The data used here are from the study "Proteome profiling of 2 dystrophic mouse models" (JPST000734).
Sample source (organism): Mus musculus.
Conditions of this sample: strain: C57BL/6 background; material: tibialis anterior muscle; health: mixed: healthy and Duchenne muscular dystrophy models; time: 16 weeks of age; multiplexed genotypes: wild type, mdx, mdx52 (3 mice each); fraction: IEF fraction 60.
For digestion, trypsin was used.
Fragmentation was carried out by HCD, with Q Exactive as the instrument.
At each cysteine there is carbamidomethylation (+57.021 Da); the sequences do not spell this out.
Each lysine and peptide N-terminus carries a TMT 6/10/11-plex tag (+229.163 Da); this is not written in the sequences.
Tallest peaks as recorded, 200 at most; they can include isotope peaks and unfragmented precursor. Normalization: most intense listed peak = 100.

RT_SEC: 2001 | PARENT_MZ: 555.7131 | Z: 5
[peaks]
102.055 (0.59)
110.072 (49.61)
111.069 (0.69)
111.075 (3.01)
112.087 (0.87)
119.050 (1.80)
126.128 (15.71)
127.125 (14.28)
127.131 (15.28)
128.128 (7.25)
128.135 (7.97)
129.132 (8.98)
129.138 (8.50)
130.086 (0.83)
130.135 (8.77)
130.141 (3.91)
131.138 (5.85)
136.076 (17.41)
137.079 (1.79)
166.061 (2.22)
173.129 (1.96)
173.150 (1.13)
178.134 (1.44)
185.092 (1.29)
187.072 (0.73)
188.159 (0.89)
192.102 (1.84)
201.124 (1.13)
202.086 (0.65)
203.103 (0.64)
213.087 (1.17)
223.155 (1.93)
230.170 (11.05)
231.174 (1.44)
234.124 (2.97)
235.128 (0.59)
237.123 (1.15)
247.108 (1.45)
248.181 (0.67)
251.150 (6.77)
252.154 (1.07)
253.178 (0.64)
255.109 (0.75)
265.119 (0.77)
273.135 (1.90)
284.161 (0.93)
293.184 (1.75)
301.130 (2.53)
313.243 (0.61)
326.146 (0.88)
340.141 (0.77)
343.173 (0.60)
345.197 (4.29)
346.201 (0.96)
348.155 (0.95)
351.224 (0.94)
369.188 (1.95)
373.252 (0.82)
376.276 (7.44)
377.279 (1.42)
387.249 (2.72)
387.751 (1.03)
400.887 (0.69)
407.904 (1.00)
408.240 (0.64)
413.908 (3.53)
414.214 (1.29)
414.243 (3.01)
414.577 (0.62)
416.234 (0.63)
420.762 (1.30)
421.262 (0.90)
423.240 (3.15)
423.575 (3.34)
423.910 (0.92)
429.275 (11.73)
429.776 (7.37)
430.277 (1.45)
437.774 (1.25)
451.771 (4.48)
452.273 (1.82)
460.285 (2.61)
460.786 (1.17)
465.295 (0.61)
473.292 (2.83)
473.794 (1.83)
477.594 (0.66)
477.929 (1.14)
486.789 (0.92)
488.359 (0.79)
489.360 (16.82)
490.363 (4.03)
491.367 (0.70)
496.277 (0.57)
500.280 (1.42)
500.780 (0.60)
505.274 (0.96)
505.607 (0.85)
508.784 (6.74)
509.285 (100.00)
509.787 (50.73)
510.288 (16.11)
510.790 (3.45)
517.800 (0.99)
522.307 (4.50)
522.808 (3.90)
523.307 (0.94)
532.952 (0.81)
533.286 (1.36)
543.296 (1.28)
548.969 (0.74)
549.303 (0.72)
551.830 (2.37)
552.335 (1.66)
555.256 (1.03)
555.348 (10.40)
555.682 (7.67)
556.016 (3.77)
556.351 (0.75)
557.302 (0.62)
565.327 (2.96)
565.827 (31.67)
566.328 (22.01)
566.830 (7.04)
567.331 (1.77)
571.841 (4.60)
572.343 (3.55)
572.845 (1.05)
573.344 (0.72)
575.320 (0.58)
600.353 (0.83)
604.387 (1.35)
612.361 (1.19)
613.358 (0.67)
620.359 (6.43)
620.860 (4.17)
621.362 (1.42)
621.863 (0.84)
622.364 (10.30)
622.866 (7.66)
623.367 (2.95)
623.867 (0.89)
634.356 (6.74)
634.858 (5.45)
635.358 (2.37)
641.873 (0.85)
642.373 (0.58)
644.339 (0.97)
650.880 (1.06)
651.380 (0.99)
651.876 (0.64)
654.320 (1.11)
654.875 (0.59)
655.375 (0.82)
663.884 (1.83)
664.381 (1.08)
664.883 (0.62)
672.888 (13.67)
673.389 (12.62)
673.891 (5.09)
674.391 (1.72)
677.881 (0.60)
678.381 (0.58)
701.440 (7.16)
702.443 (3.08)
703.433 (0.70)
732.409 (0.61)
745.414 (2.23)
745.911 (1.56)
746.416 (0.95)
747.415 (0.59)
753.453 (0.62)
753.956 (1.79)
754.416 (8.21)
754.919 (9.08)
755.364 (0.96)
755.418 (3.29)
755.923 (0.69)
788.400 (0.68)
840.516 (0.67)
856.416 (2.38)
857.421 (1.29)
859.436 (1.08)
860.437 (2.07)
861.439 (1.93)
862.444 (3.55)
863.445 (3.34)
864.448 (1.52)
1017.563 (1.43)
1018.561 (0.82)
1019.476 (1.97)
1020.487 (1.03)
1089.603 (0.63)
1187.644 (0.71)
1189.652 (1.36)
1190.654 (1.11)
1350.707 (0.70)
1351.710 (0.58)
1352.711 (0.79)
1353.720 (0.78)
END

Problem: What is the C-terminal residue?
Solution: That is lysine (K).

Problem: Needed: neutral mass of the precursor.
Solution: 2773.529 Da, which is the difference m/z − 1.00728 multiplied by 5.

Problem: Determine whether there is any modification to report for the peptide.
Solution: Yes, record deamidation on N5.

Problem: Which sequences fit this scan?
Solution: DAKEN[Deamidated]LHYTTVADRPDIK
Match confidence: near certain

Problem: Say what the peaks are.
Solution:
E immonium	102.06
H immonium	110.07
H immonium+i	111.08
R-NH3 immonium	112.09
reporter	126.13
reporter	127.13
reporter	127.13
reporter	128.13
reporter	128.14
reporter	129.13
reporter	129.14
reporter	130.14
reporter	130.14
reporter	131.14
Y immonium	136.08
Y immonium+i	137.08
int. TV-CO	173.13
int. PD-CO	185.09
int. AD	187.07
int. TV	201.12
int. TT	203.10
int. PD	213.09
int. LH-CO	223.16
cleaved tag	230.17
cleaved tag+i	231.17
int. YT-CO	237.12
int. YT-H2O	247.11
int. LH	251.15
int. LH+i	252.15
int. YT	265.12
int. HY-CO	273.14
int. HY	301.13
int. ADR	343.17
b1	345.20
b1+i	346.20
y4(2+)	351.22
int. DRP	369.19
y1	376.28
y1+i	377.28
b3(2+)	387.25
b3(2+)+i	387.75
int. LHY	414.21
b2	416.23
y5-NH3(2+)	420.76
y5-NH3(2+)+i	421.26
b7(3+)	423.24
b7(3+)+i	423.58
b7(3+)+2i	423.91
y5(2+)	429.28
y5(2+)+i	429.78
y5(2+)+2i	430.28
b4(2+)	451.77
b4(2+)+i	452.27
b8(3+)	477.59
b8(3+)+i	477.93
y6(2+)	486.79
y2	489.36
y2+i	490.36
y2+2i	491.37
b5-H2O(2+)	500.28
b5-H2O(2+)+i	500.78
b5(2+)	509.29
b5(2+)+i	509.79
b5(2+)+2i	510.29
b5(2+)+3i	510.79
y7(2+)	522.31
y7(2+)+i	522.81
y7(2+)+2i	523.31
y12(3+)	548.97
y12(3+)+i	549.30
b6(2+)	565.83
b6(2+)+i	566.33
b6(2+)+2i	566.83
b6(2+)+3i	567.33
y8(2+)	571.84
y8(2+)+i	572.34
y8(2+)+2i	572.85
y8(2+)+3i	573.34
y3	604.39
y9(2+)	622.36
y9(2+)+i	622.87
y9(2+)+2i	623.37
y9(2+)+3i	623.87
b7(2+)	634.36
b7(2+)+i	634.86
b7(2+)+2i	635.36
y10-H2O(2+)	663.88
y10-H2O(2+)+i	664.38
y10-H2O(2+)+2i	664.88
y10(2+)	672.89
y10(2+)+i	673.39
y10(2+)+2i	673.89
y10(2+)+3i	674.39
y4	701.44
y4+i	702.44
y11-H2O(2+)	745.41
y11-H2O(2+)+i	745.91
y11-H2O(2+)+2i	746.42
y11(2+)	754.42
y11(2+)+i	754.92
y11(2+)+2i	755.42
y11(2+)+3i	755.92
y5-NH3	840.52
b5	1017.56
b5+i	1018.56